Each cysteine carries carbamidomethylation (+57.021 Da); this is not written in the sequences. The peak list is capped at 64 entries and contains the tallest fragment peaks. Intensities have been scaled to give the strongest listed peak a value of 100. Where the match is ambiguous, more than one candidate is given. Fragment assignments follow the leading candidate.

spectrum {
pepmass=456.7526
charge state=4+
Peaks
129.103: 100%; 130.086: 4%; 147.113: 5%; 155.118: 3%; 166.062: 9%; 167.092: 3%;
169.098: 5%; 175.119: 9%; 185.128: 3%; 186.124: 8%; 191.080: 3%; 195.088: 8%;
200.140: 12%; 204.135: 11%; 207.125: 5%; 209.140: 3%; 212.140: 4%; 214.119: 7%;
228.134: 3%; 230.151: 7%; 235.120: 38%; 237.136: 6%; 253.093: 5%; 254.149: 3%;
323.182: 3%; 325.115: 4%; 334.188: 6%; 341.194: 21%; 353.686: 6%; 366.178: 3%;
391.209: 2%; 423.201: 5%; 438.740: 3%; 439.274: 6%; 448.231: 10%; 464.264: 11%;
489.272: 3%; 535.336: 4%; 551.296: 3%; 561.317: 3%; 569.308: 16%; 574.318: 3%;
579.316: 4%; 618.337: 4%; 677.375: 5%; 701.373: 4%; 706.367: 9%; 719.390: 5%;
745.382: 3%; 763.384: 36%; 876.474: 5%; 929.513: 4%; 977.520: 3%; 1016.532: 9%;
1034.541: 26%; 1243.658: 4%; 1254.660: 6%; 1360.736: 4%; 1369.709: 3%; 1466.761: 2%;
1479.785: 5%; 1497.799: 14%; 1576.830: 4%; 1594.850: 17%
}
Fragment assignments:
| m/z | ion |
|---|---|
| 129.103 | y1-H2O |
| 235.120 | PH internal |
| 763.384 | y7 |
| 1034.541 | y10 |
| 341.194 | y3 |
| 1594.850 | y15 |
| 569.308 | y5 |
| 1497.799 | y14 |
| 200.140 | NI-CO internal |
| 204.135 | y2 |
| 464.264 | b4 |
| 448.231 | PHVN internal |
| 1016.532 | y10-H2O |
| 706.367 | y6 |
| 186.124 | y2-H2O |
| 195.088 | GH internal |
| 214.119 | VN internal |
| 230.151 | b2 |
| 353.686 | y6++ |
| 334.188 | PHV internal |
| 237.136 | HV internal |
| 423.201 | GHID internal |
| 1479.785 | y14-H2O |
| 147.113 | y1 |
| 207.125 | PH-CO internal |
| 677.375 | b6 |
| 253.093 | DH internal |
| 876.474 | y8 |
| 212.140 | b2-H2O |
| 1576.830 | y15-H2O |
| 1243.658 | y12-H2O |
| 618.337 | PHVNIG internal |
| 1360.736 | y13 |
| 130.086 | y1-NH3 |
| 209.140 | HV-CO internal |
| 366.178 | HID internal |
| 745.382 | y7-H2O |
| 561.317 | PHVNI internal |
| 574.318 | y11++ |
| 438.740 | y8++ |
| 167.092 | GH-CO internal |
| 323.182 | y3-H2O |
| 551.296 | y5-H2O |
| 977.520 | y9 |
| 228.134 | NI internal |
What it could be:
* TKPHVNIGTIGHIDHGK: secure
Formula: C80H130N26O23 | Error: +0.6 ppm | Intensity explained: 85% | Taxon: Streptomyces rimosus | Measured neutral mass: 1822.981 Da | Order taken from the database: T1-K2, V5-N6, I13-D14

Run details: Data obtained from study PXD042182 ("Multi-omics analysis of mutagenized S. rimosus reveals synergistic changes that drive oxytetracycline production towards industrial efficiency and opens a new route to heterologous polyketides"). The specimen is from Streptomyces rimosus subsp. rimosus. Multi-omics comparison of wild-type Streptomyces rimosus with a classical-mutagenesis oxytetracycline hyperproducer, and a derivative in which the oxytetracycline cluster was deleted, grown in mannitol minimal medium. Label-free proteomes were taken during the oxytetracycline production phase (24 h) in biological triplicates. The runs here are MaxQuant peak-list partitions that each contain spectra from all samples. The sample: material: cells. Peptides were generated by digestion with trypsin. Recorded on Q Exactive HF. Multiply charged fragments may be listed at their singly charged m/z, since the data were charge-deconvoluted.